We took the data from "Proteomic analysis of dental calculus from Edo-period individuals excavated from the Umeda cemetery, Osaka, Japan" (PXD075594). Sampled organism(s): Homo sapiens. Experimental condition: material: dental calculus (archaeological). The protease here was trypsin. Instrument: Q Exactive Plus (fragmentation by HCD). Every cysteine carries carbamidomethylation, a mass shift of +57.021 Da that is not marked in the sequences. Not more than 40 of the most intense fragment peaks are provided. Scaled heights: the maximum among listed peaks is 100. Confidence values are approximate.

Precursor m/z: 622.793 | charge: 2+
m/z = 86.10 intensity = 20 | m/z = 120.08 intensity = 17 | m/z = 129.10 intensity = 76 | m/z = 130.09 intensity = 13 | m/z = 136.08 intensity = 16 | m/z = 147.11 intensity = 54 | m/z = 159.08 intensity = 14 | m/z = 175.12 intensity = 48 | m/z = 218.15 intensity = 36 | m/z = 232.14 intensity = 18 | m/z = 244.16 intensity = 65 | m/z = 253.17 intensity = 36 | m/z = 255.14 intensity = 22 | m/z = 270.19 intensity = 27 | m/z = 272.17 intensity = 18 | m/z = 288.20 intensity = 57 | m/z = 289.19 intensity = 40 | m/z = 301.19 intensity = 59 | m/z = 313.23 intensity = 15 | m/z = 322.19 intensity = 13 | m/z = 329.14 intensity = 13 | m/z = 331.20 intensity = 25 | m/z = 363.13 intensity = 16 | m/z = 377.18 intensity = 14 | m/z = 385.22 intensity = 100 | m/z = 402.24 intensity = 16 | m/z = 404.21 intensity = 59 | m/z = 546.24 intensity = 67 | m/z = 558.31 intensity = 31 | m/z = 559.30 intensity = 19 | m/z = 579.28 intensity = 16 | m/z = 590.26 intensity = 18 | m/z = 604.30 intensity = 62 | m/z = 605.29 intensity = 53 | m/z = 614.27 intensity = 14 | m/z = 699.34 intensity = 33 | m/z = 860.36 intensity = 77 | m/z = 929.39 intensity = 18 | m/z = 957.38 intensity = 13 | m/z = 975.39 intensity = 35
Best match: IRN[+0.9840]QADNCPR (99%)
Calculated mass: 1243.5728 Da
Share of listed intensity explained: 37%
Cleavages seen: 5 of 9
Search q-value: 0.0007
Protein: Cartilage oligomeric matrix protein (COMP, P49747)
Species: Homo sapiens
Fragment assignments:
y1 175.12
y2 272.17
y4 546.24
y7 860.36
y8 975.39
b2 270.19
b3 385.22
b6 699.34
y2-NH3 255.14
y8-H2O 957.38
b2-NH3 253.17
precursor-NH3++ 614.27
immonium L/I 86.10